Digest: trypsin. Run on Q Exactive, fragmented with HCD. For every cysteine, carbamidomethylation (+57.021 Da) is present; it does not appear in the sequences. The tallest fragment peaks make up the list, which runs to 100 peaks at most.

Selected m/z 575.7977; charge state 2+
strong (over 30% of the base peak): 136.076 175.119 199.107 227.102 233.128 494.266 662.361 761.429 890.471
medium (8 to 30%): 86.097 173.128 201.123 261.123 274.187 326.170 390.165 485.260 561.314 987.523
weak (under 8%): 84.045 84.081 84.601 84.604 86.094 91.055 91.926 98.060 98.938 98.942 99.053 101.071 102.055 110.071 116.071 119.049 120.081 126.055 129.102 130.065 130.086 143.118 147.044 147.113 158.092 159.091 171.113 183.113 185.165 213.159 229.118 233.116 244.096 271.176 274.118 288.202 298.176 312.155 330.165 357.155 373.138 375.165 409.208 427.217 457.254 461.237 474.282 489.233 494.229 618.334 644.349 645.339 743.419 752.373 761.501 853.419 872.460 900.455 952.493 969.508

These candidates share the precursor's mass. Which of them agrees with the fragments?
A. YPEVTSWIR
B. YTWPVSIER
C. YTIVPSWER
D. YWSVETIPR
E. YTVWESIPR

Answer: A

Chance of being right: 99%
Interpreted peaks: 84.045 imm. E-H2O, 86.097 imm. L/I, 102.055 imm. E, 136.076 imm. Y, 158.092 y(1)-NH3+, 159.091 imm. W, 173.128 int(VT-CO), 175.119 y(1)+, 183.113 int(VT-H2O), 199.107 int(PE-CO), 201.123 int(VT), 227.102 int(PE), 229.118 int(EV), 233.128 a(2)+, 261.123 b(2)+, 271.176 y(2)-NH3+, 274.118 int(SW), 288.202 y(2)+, 312.155 int(EVT-H2O), 326.170 int(PEV), 330.165 int(EVT), 357.155 int(TSW-H2O), 375.165 int(TSW), 390.165 b(3)+, 427.217 int(PEVT), 457.254 y(3)-NH3+, 461.237 a(4)+, 474.282 y(3)+, 485.260 y(8)-H2O++, 489.233 b(4)+, 494.266 y(8)++, 561.314 y(4)+, 644.349 y(5)-H2O+, 645.339 y(5)-NH3+, 662.361 y(5)+, 743.419 y(6)-H2O+, 761.429 y(6)+, 872.460 y(7)-H2O+, 890.471 y(7)+, 969.508 y(8)-H2O+, 987.523 y(8)+